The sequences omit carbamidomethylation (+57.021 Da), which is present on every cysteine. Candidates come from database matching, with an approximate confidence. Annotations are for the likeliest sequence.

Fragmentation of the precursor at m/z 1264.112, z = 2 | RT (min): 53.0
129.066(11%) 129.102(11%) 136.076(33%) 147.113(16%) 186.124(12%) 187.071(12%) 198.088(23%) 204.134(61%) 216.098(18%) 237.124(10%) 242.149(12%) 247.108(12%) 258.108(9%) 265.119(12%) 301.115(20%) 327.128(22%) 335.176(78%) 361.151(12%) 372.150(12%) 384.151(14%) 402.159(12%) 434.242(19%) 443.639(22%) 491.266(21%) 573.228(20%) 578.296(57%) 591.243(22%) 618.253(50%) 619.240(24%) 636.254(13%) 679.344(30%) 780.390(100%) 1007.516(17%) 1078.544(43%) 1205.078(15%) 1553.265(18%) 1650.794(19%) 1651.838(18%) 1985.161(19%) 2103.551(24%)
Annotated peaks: 147.113 is y1 +K | 204.134 is y2 +G | 335.176 is y3 +M | 434.242 is y4 +V | 491.266 is y5 +G | 578.296 is y6 +S | 679.344 is y7 +T | 780.390 is y8 +T | 1007.516 is y10 +NI | 1078.544 is y11 +A | 1650.794 is y17 | 129.066 is b2 +AG | 258.108 is b3 +E | 372.150 is b4 +N | 636.254 is b6 +TY | 129.102 is y1-18 | 186.124 is y2-18 | 618.253 is b6-18 | 619.240 is b6-17 | 187.071 is int. GE | 198.088 is int. NT-18 | 216.098 is int. NT | 237.124 is int. TY-28 | 242.149 is int. IQ | 247.108 is int. TY-18 | 265.119 is int. TY | 301.115 is int. GEN | 402.159 is int. GENT | 136.076 is immonium Y
What it could be:
- AGENTYIQSNNSGIANITTSGVMGK: near certain
Modifications: none
Chemical formula: C104H171N31O40S
Theoretical neutral mass: 2526.2020 Da
Matched intensity: 79%
Bonds covered: 15 of 24
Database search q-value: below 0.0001
Protein match: Flagellar hook protein FlgE (HMPREF9195_01563, A0AA87NRA0)
Measured neutral mass: 2526.209 Da
Residues whose order the peaks leave open: A1-G2, T5-Y6, I7-Q8, S9-I14, N16-I17

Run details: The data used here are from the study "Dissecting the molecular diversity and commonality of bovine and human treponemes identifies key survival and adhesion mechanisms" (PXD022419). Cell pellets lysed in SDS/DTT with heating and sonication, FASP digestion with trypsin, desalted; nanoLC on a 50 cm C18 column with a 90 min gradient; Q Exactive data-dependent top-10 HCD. Sample details: material: cell pellet. Digestion enzyme: trypsin. Instrument = Q Exactive.